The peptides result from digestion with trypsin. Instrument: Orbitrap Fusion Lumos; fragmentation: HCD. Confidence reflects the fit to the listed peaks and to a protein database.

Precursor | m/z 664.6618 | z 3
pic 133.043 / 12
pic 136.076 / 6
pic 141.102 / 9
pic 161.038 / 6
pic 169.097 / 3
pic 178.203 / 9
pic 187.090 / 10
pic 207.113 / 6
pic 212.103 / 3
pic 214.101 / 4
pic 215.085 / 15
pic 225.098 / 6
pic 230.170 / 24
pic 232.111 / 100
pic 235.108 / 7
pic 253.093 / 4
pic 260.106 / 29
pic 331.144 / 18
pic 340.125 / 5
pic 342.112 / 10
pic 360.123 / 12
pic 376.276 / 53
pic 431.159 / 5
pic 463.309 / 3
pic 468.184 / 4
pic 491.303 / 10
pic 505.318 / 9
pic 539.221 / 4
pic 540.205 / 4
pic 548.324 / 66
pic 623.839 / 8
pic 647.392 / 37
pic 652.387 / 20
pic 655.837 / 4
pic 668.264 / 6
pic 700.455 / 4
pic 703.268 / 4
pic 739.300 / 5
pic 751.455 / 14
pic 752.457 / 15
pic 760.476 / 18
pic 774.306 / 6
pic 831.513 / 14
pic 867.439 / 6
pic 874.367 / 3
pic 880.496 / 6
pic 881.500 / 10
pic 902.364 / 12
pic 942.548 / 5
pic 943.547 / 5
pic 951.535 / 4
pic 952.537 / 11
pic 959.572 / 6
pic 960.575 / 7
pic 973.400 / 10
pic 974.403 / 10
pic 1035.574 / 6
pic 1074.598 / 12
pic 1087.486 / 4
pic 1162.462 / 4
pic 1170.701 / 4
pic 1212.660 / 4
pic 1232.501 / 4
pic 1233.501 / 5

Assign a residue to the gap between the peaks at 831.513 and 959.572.
gap=128.059; residue=glutamine (Q); residue mass=128.059

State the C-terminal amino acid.
Lysine, i.e. K.

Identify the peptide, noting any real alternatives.
C(+57.02)VAYAESHDQALVGDK(+229.16)
Reliability: 99%

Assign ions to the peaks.
133.043: a1+; 136.076: Y immonium; 207.113: internal-AY-CO; 225.098: internal-SH; 230.170: intact tag; 232.111: a2+; 235.108: internal-AY; 253.093: internal-HD; 260.106: b2+; 331.144: b3+; 340.125: internal-SHD; 376.276: y1+; 468.184: internal-SHDQ; 491.303: y2+; 548.324: y3+; 647.392: y4+; 760.476: y5+; 831.513: y6+; 942.548: y7-NH3+; 943.547: y7-NH3+ isotope; 959.572: y7+; 960.575: y7+ isotope; 1074.598: y8+; 1232.501: b11+; 1233.501: b11+ isotope

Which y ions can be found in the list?
y1, y2, y3, y4, y5, y6, y7 and y8.

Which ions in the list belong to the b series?
b2, b3 and b11.

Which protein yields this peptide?
1,4-alpha-glucan-branching enzyme (Gbe1, Q9D6Y9), residues 473 to 488 (shared; other genes: 1).

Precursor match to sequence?
The error is +0.7 ppm relative to the theoretical m/z of 664.6613.